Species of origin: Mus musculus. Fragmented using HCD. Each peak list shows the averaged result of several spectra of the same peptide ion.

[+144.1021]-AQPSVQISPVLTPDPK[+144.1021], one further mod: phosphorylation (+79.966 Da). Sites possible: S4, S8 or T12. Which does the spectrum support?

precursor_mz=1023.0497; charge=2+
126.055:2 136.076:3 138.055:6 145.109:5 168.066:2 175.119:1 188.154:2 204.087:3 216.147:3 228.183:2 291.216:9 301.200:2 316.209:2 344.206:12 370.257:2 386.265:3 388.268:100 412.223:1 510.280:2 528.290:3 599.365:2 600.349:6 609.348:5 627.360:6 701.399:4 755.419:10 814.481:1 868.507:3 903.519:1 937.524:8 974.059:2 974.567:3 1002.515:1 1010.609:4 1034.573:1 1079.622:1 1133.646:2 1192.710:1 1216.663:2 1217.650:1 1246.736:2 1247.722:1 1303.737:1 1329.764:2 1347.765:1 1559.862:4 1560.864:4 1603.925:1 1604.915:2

S8 is the modified position, so the peptide reads [+144.1021]-AQPSVQIS[+79.9663]PVLTPDPK[+144.1021]. b5 at 627.360, b6 at 755.419 and b7 at 868.507: consistent with S8, not with S4. Judged by y5 at 701.399, y6 at 814.481 and y8 at 1010.609, the fit is to S8 and not to T12.

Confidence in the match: very high
Assigned peaks:
145.109: cleaved tag
188.154: a1
216.147: b1
291.216: y1
316.209: a2
344.206: b2
370.257: y2-H2O
388.268: y2
412.223: internal-QPSV
510.280: b4-H2O
528.290: b4
599.365: a5
600.349: y4
609.348: b5-H2O
627.360: b5
701.399: y5
755.419: b6
814.481: y6
868.507: b7
937.524: b8-H3PO4
974.059: p-H3PO4++
974.567: p-H3PO4++ isotope
1010.609: y8
1034.573: b9-H3PO4
1079.622: y9-H3PO4
1133.646: b10-H3PO4
1192.710: y10-H3PO4
1246.736: b11-H3PO4
1247.722: b11-H3PO4 isotope
1559.862: b14-H3PO4
1560.864: b14-H3PO4 isotope
1603.925: y14-H3PO4
1604.915: y14-H3PO4 isotope